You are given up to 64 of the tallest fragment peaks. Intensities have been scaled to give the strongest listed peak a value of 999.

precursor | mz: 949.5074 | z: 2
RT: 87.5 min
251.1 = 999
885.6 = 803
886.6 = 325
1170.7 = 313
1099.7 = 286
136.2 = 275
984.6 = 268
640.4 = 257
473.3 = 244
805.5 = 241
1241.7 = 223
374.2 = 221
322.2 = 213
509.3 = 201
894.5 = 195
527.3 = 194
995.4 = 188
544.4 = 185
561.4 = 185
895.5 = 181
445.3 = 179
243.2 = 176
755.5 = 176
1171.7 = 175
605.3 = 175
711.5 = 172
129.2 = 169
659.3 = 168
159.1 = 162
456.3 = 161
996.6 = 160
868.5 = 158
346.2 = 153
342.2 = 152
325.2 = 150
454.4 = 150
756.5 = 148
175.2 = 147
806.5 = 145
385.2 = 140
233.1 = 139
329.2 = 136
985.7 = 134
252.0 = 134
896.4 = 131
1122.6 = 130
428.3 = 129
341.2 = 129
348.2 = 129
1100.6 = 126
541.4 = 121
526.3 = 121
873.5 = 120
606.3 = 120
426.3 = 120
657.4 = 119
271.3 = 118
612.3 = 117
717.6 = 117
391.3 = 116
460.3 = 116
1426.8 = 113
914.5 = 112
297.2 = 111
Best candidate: MAGNVALAADVPAGVTLAEK
Confidence: almost certain, 99%
Also possible: none close
Mass error: +1.2 ppm; Intensity explained: 47%; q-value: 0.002; Termini: one end was not made by the enzyme; Order not fixed by the main ion series: M1-N4, A6-L7, P12-A13, G14-V15, L17-K20
Ions assigned:
ion	m/z
y1-H2O	129.2
a2	175.2
a4	346.2
b4	374.2
a5	445.3
b5-NH3	456.3
y4	460.3
b5	473.3
b6-H2O	526.3
b6-NH3	527.3
b6 or y5-NH3	544.4
y5	561.4
b7-NH3	640.4
b7	657.4
b8-NH3	711.5
y7	717.6
y9-NH3	868.5
y9	885.6
y9 13C	886.6
b10	914.5
y10	984.6
y10 13C	985.7
y11	1099.7
y11 13C	1100.6
y12	1170.7
y12 13C	1171.7
y13	1241.7

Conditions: The digestion used trypsin. MS2 spectra: HCD, acquired on Orbitrap Fusion. Expect fragment mass errors of up to 0.5 m/z.